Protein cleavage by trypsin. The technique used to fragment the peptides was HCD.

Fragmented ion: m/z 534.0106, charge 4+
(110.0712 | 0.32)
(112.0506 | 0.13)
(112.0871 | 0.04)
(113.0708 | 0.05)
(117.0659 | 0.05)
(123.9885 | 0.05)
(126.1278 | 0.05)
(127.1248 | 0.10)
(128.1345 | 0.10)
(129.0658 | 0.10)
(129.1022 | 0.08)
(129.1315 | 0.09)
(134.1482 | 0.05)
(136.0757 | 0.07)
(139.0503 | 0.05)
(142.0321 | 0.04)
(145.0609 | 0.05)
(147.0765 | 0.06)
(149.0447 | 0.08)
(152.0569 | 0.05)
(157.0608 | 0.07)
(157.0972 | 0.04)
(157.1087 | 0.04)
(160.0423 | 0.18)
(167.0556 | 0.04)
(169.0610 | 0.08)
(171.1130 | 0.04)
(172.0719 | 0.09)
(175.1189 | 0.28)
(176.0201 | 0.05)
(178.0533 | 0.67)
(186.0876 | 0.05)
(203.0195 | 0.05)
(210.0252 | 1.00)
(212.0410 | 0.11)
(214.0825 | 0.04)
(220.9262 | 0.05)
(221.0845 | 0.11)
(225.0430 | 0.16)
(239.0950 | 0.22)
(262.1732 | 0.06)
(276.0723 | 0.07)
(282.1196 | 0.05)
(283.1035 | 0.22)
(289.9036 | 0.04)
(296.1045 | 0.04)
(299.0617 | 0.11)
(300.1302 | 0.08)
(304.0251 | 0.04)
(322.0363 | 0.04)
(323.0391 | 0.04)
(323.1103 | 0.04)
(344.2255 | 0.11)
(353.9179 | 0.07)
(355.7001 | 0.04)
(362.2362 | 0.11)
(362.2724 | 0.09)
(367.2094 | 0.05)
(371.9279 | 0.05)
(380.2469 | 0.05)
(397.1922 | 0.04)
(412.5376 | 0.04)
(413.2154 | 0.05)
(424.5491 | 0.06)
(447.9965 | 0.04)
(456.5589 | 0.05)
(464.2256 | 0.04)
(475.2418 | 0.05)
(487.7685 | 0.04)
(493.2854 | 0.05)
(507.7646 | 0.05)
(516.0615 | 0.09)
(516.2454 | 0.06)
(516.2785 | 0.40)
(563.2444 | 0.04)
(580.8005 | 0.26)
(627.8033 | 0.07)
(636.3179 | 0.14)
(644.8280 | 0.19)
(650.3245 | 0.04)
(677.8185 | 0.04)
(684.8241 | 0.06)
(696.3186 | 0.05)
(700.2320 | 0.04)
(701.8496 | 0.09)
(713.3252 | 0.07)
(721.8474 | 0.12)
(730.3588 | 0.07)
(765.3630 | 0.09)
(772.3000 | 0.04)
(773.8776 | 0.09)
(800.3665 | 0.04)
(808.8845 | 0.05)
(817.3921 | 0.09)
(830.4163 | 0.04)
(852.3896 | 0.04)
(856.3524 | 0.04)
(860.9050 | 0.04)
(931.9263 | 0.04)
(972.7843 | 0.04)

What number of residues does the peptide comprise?
Residue count: 19.

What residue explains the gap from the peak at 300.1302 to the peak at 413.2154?
The step is 113.0852; leucine or isoleucine (L/I) has residue mass 113.0841 and matches it.

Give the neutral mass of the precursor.
The value is 2132.013 Da, the product of (m/z − 1.00728) and 4.

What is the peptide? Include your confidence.
QGNLSSSGNQEGSQKRYHR (confidence 99%)

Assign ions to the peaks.
110.0712 imm(H), 112.0871 imm(R-NH3), 136.0757 imm(Y), 157.1087 y1-H2O+, 169.0610 b2-NH3+, 175.1189 y1+, 186.0876 b2+, 282.1196 b3-H2O+, 283.1035 b3-NH3+, 300.1302 b3+, 413.2154 b4+, 475.2418 y3+, 487.7685 y7++, 507.7646 y8-NH3++, 516.2785 y8++, 580.8005 y9++, 636.3179 y10-NH3++, 644.8280 y10++, 701.8496 y11++, 713.3252 b8-H2O+, 721.8474 y12-NH3++, 730.3588 y12++, 765.3630 y13-NH3++, 773.8776 y13++, 808.8845 y14-NH3++, 817.3921 y14++, 852.3896 y15-NH3++, 860.9050 y15++

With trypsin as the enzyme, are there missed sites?
2: after K15 and R16.

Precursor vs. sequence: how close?
Computed m/z 534.0100, giving +1.2 ppm error.